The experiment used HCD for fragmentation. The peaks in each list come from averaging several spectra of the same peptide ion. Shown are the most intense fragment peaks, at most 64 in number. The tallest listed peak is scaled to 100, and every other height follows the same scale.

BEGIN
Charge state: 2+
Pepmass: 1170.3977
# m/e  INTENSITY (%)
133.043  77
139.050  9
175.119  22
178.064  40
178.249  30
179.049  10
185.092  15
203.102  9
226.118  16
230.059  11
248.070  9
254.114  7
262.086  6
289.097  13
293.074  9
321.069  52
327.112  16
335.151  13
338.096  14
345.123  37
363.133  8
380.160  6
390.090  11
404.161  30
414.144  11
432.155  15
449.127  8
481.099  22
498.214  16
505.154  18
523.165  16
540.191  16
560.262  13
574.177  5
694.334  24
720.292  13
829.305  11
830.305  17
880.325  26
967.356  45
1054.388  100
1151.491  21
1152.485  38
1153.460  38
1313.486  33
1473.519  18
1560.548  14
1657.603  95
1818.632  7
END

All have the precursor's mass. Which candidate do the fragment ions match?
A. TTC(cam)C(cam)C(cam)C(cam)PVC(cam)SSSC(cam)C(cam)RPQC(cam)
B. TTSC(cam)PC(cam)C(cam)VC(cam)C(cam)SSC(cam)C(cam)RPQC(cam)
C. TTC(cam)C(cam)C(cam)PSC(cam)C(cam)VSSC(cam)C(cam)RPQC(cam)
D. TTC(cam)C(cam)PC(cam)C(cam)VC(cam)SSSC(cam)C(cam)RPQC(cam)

C fits best. Count of matched b and y ions: 12 for A, 9 for B, 16 for C and 11 for D.

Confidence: 99%
Interpreted peaks:
* 133.04 = imm C(cam)
* 179.05 = y1
* 185.09 = b2-H2O
* 203.10 = b2
* 226.12 = int(PQ)
* 230.06 = int(SC(cam)-H2O)
* 248.07 = int(SC(cam))
* 262.09 = int(TC(cam))
* 289.10 = y2-H2O
* 293.07 = int(C(cam)C(cam)-CO)
* 321.07 = int(C(cam)C(cam))
* 345.12 = b3-H2O
* 363.13 = b3
* 404.16 = y3
* 481.10 = int(C(cam)C(cam)C(cam))
* 505.15 = b4-H2O
* 523.17 = b4
* 560.26 = y4
* 720.29 = y5
* 829.31 = y13++
* 880.33 = y6
* 967.36 = y7
* 1054.39 = y8
* 1153.46 = y9
* 1313.49 = y10
* 1473.52 = y11
* 1560.55 = y12
* 1657.60 = y13